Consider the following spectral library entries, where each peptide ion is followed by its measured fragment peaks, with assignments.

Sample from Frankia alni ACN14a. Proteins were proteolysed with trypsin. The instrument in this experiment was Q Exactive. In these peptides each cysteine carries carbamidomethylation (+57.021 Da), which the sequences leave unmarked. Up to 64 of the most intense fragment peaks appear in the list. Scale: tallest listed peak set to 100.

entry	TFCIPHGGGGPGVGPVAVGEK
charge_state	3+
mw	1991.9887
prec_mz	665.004
147.113 (Intensität 6) y1
155.081 (Intensität 10) internal GP
169.134 (Intensität 15) internal PV-CO
175.119 (Intensität 13)
183.150 (Intensität 8)
197.129 (Intensität 14) internal PV
211.144 (Intensität 17)
221.129 (Intensität 100) a2
232.140 (Intensität 6)
235.119 (Intensität 15) internal PH
246.127 (Intensität 13)
249.123 (Intensität 16) b2
296.197 (Intensität 7)
310.212 (Intensität 10)
318.146 (Intensität 9)
333.177 (Intensität 21) y3
350.207 (Intensität 6) y7(2+)
375.235 (Intensität 9)
389.250 (Intensität 6)
409.153 (Intensität 8) b3
432.246 (Intensität 15) y4
463.204 (Intensität 7) internal PHGGGG
503.283 (Intensität 22) y5
508.245 (Intensität 8)
536.284 (Intensität 6)
575.313 (Intensität 11)
587.771 (Intensität 12)
602.354 (Intensität 9) y6
607.348 (Intensität 6)
607.832 (Intensität 21)
617.278 (Intensität 9)
635.354 (Intensität 11)
687.860 (Intensität 13) y16(2+)
688.351 (Intensität 12)
690.342 (Intensität 9)
692.854 (Intensität 18)
699.405 (Intensität 18) y7
727.382 (Intensität 11) y17-H2O(2+)
734.420 (Intensität 8)
736.391 (Intensität 29) y17(2+)
753.377 (Intensität 7)
756.428 (Intensität 45) y8
777.374 (Intensität 18)
790.409 (Intensität 9)
791.410 (Intensität 14)
803.446 (Intensität 6)
821.454 (Intensität 10)
872.948 (Intensität 10) y19(2+)
882.422 (Intensität 8)
883.413 (Intensität 6)
890.394 (Intensität 8)
902.448 (Intensität 7)
912.524 (Intensität 7) y10
918.466 (Intensität 9)
919.467 (Intensität 22)
944.571 (Intensität 6)
962.454 (Intensität 6)
984.436 (Intensität 7) b10
1011.467 (Intensität 6)
1017.535 (Intensität 10)
1018.536 (Intensität 30)
1117.604 (Intensität 16)
1138.510 (Intensität 14) b12
1237.655 (Intensität 16) y15
P(correct): 99%

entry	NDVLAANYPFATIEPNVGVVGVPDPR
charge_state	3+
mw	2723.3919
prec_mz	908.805
187.144 (Intensität 3) internal TI-CO
212.103 (Intensität 10) internal PN
215.140 (Intensität 2) internal TI
217.134 (Intensität 2) internal PF-CO
230.077 (Intensität 9) b2
245.129 (Intensität 2) internal PF
246.156 (Intensität 3)
255.144 (Intensität 3) y2-NH3
272.172 (Intensität 100) y2
283.176 (Intensität 2)
301.151 (Intensität 2) a3
311.172 (Intensität 6) internal PNV
316.166 (Intensität 3) internal PFA
329.146 (Intensität 19) b3
338.209 (Intensität 2)
368.193 (Intensität 4) internal PNVG
399.202 (Intensität 4)
417.214 (Intensität 2) internal PFAT
439.270 (Intensität 2)
442.229 (Intensität 5) b4
467.269 (Intensität 3)
468.251 (Intensität 2)
471.777 (Intensität 2)
472.283 (Intensität 2)
479.225 (Intensität 2)
484.251 (Intensität 7) y4
496.240 (Intensität 2) b5-NH3
512.292 (Intensität 2)
513.268 (Intensität 5) b5
558.301 (Intensität 2)
566.333 (Intensität 3) internal PNVGVV
583.322 (Intensität 2) y5
584.307 (Intensität 4) b6
640.342 (Intensität 12) y6
658.433 (Intensität 2)
659.342 (Intensität 5) y13-NH3(2+)
660.354 (Intensität 2)
681.321 (Intensität 3) b7-NH3
698.349 (Intensität 3) b7
722.424 (Intensität 2)
729.469 (Intensität 3)
739.411 (Intensität 13) y7
822.403 (Intensität 2)
838.480 (Intensität 3) y8
843.410 (Intensität 2)
844.385 (Intensität 5) b8-NH3
861.411 (Intensität 12) b8
866.531 (Intensität 2)
895.501 (Intensität 17) y9
934.501 (Intensität 5)
969.503 (Intensität 2)
994.565 (Intensität 3) y10
1108.611 (Intensität 2) y11
1116.614 (Intensität 2)
1137.596 (Intensität 3)
1205.665 (Intensität 21) y12
1259.604 (Intensität 2) b12-H2O
1260.613 (Intensität 2) b12-H2O 13C
1288.701 (Intensität 3)
1334.707 (Intensität 7) y13
1447.788 (Intensität 2) y14
1519.743 (Intensität 2) b14
1548.843 (Intensität 2) y15
1570.777 (Intensität 2)
P(correct): 99%

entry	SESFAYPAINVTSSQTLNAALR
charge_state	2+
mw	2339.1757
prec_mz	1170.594
169.097 (Intensität 6) internal PA
171.113 (Intensität 5)
175.119 (Intensität 5) y1
207.113 (Intensität 3) internal SF-CO
217.082 (Intensität 5) b2
235.108 (Intensität 6) internal SF
270.181 (Intensität 5)
282.181 (Intensität 4) internal PAI
286.103 (Intensität 6) b3-H2O
288.136 (Intensität 3) internal SFA-H2O
288.203 (Intensität 2) y2
304.113 (Intensität 6) b3
306.145 (Intensität 9) internal SFA
331.209 (Intensität 3)
332.161 (Intensität 3) internal AYP
346.140 (Intensität 2)
359.240 (Intensität 4) y3
375.164 (Intensität 2)
396.225 (Intensität 5) internal PAIN
405.177 (Intensität 3)
415.160 (Intensität 3)
430.278 (Intensität 3) y4
433.171 (Intensität 9) b4-H2O
451.191 (Intensität 4)
476.213 (Intensität 2)
486.198 (Intensität 4)
494.224 (Intensität 3) a5
495.294 (Intensität 6) internal PAINV
504.209 (Intensität 16) b5-H2O
520.211 (Intensität 2)
522.219 (Intensität 9) b5
544.321 (Intensität 5) y5
551.213 (Intensität 2)
569.222 (Intensität 2)
639.275 (Intensität 2)
640.263 (Intensität 5)
649.261 (Intensität 3)
657.283 (Intensität 2)
657.402 (Intensität 3) y6
667.270 (Intensität 7) b6-H2O
685.282 (Intensität 3) b6
758.454 (Intensität 5) y7
802.482 (Intensität 3)
819.949 (Intensität 2) y16-NH3(2+)
828.459 (Intensität 8) y16(2+)
886.508 (Intensität 4) y8
909.989 (Intensität 5) y17(2+)
962.509 (Intensität 5)
973.544 (Intensität 7) y9
1060.575 (Intensität 13) y10
1132.617 (Intensität 4)
1161.623 (Intensität 29) y11
1260.694 (Intensität 10) y12
1357.702 (Intensität 2) y13-NH3
1374.734 (Intensität 35) y13
1487.819 (Intensität 10) y14
1532.793 (Intensität 2)
1558.859 (Intensität 6) y15
1637.890 (Intensität 2) y16-H2O
1638.887 (Intensität 5) y16-NH3
1655.909 (Intensität 100) y16
1818.984 (Intensität 10) y17
1820.935 (Intensität 3)
1890.013 (Intensität 3) y18
P(correct): 99%

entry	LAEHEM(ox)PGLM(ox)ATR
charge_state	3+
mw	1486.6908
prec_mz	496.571
110.072 (Intensität 61) H immonium
115.087 (Intensität 25)
120.081 (Intensität 55)
129.102 (Intensität 25)
136.076 (Intensität 16)
145.097 (Intensität 23) internal AT-CO
155.082 (Intensität 14) internal PG
157.134 (Intensität 50) a2
158.092 (Intensität 11) y1-NH3
173.092 (Intensität 23) internal AT
175.119 (Intensität 72) y1
185.129 (Intensität 26) b2
191.119 (Intensität 15)
215.624 (Intensität 18)
249.098 (Intensität 20) internal EH-H2O
267.109 (Intensität 28) internal EH
272.170 (Intensität 17)
276.168 (Intensität 14) y2
310.684 (Intensität 11)
318.161 (Intensität 20)
332.165 (Intensität 16) internal LM(ox)A
338.146 (Intensität 17) internal AEH
347.204 (Intensität 57) y3
364.157 (Intensität 26) b6(2+)
378.139 (Intensität 12) internal EHE-H2O
381.203 (Intensität 44) y7(2+)
384.654 (Intensität 12)
396.148 (Intensität 11) internal EHE
403.217 (Intensität 12)
427.197 (Intensität 11)
430.241 (Intensität 100) y4-CH4SO
441.195 (Intensität 39) b8(2+)
467.184 (Intensität 19)
488.253 (Intensität 34)
494.239 (Intensität 85) y4
543.188 (Intensität 11) internal EHEM(ox)
543.325 (Intensität 49) y5-CH4SO
555.772 (Intensität 23) y10-CH4SO(2+)
580.274 (Intensität 29) b5
587.771 (Intensität 12) y10(2+)
588.284 (Intensität 18)
600.346 (Intensität 29) y6-CH4SO
607.324 (Intensität 44) y5
611.288 (Intensität 14)
614.223 (Intensität 30)
617.286 (Intensität 25)
618.304 (Intensität 12)
623.812 (Intensität 19)
635.838 (Intensität 37)
655.811 (Intensität 47) y12-CH4SO(2+)
663.307 (Intensität 15) b6-CH4SO
664.343 (Intensität 26) y6
671.357 (Intensität 39)
687.811 (Intensität 23) y12(2+)
697.399 (Intensität 65) y7-CH4SO
727.308 (Intensität 70) b6
739.310 (Intensität 19)
760.386 (Intensität 11)
761.397 (Intensität 56) y7
818.417 (Intensität 12)
836.430 (Intensität 15)
844.439 (Intensität 15) y8-CH4SO
881.385 (Intensität 32) b8
973.477 (Intensität 15) y9-CH4SO
P(correct): 99%